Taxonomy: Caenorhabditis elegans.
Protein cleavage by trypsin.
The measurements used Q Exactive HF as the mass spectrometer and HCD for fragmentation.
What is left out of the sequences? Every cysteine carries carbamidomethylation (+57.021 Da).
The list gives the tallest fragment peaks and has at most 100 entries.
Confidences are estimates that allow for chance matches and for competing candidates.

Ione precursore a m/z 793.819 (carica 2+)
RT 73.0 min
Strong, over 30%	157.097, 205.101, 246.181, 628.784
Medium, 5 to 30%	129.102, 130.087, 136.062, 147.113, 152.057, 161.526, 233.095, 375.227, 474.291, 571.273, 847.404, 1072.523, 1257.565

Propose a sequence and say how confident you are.
TMDS[Phospho]PQEEDVEVK
How sure: 0.99

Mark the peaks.
205.101: a(2), 246.181: y(2), 628.784: y(11)-H3PO4^2+, 233.095: b(2), 1072.523: y(9), 847.404: y(7), 147.113: y(1), 474.291: y(4), 571.273: y(10)-H3PO4^2+, 130.087: y(1)-NH3, 129.102: y(1)-H2O, 375.227: y(3)

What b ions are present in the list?
b2.

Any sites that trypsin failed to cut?
Missed cleavages: none.

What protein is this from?
Putative choline-phosphate cytidylyltransferase (pcyt-1, P49583), residues 15 to 27.